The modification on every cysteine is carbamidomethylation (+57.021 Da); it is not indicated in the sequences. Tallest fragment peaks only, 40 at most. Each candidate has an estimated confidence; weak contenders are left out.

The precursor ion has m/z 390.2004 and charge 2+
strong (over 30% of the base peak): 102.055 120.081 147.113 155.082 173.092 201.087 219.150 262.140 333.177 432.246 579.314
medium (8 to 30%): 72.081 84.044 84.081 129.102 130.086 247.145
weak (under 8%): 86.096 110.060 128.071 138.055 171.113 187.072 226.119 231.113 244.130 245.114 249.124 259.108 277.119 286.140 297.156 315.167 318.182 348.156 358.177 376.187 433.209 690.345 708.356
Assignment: AEFVADK 99%
Modifications: none
Molecular formula: C35H54N8O12
Monoisotopic mass: 778.3861 Da
Precursor mass error: +0.2 ppm
Explained intensity: 91%
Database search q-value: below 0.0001
Taxon: Pisum sativum
Measured neutral mass: 778.386 Da
Order not fixed by the main ion series: none
Peaks accounted for:
V immonium: 72.081
E-18 immonium: 84.044
K-17 immonium: 84.081
E immonium: 102.055
F immonium: 120.081
y1-18: 129.102
y1-17: 130.086
y1: 147.113
internal VA: 171.113
a2: 173.092
internal AD: 187.072
b2: 201.087
internal FV-28: 219.150
y2-18: 244.130
y2-17: 245.114
internal FV: 247.145
internal EF-28: 249.124
internal EF-18: 259.108
y2: 262.140
internal EF: 277.119
internal VAD: 286.140
y3-18: 315.167
internal FVA: 318.182
y3: 333.177
b3: 348.156
internal EFV-18: 358.177
internal EFV: 376.187
y4: 432.246
internal FVAD: 433.209
y5: 579.314
y6-18: 690.345
y6: 708.356

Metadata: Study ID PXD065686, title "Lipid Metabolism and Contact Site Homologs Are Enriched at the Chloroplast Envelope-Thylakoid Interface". Sample organism: Lathyrus oleraceus. Proteins were digested with trypsin. Instrument of acquisition: Orbitrap Eclipse.